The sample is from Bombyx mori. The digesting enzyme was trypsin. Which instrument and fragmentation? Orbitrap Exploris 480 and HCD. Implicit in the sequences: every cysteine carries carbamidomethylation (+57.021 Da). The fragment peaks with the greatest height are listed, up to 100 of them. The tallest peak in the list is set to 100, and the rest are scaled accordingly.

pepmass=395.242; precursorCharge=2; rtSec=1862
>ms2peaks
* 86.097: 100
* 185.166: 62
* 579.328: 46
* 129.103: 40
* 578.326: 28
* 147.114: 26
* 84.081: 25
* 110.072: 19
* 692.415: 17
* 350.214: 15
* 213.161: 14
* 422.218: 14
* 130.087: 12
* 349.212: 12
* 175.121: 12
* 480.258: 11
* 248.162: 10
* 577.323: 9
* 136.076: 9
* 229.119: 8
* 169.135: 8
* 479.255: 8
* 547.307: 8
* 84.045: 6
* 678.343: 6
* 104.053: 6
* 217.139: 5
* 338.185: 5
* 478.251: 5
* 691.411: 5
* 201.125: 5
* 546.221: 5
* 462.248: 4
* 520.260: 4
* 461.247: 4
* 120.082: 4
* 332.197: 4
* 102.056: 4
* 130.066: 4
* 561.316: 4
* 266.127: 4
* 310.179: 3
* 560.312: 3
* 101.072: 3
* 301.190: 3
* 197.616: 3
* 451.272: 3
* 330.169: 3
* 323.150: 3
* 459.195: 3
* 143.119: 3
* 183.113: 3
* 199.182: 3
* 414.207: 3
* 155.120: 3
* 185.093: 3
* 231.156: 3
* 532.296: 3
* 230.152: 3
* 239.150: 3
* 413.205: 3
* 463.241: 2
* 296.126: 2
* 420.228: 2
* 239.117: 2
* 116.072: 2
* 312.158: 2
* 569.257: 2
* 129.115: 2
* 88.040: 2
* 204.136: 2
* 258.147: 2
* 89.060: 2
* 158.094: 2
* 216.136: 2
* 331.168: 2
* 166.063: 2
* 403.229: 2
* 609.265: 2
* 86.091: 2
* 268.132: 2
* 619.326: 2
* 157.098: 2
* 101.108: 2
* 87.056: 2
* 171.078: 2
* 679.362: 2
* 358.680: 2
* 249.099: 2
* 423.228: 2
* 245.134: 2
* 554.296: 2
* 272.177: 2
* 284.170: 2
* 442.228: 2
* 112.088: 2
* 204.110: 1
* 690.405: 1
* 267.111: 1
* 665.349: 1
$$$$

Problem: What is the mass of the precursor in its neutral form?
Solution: The calculation (m/z − 1.00728) × 2 returns 788.469 Da.

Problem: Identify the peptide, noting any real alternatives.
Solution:
#1 VIVETTK [0.99]

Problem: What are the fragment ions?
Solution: 147.114 is y1, 248.162 is y2, 349.212 is y3, 478.251 is y4, 577.323 is y5, 690.405 is y6, 213.161 is b2, 129.103 is y1-H2O, 130.087 is y1-NH3, 230.152 is y2-H2O, 185.166 is a2, 312.158 is int. VET-H2O, 330.169 is int. VET, 84.045 is imm E-H2O, 84.081 is imm K-NH3, 86.097 is imm L/I, 101.108 is imm K, 102.056 is imm E

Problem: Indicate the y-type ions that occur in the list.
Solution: y1, y2, y3, y4, y5 and y6.

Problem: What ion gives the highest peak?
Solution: The peak at m/z 86.097 is assigned to imm L/I, which represents the immonium ion of leucine or isoleucine.

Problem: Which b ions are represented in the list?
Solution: b2.

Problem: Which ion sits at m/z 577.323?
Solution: m/z 577.323 is due to y5, that is, the last 5 residues (VETTK), charge 1+.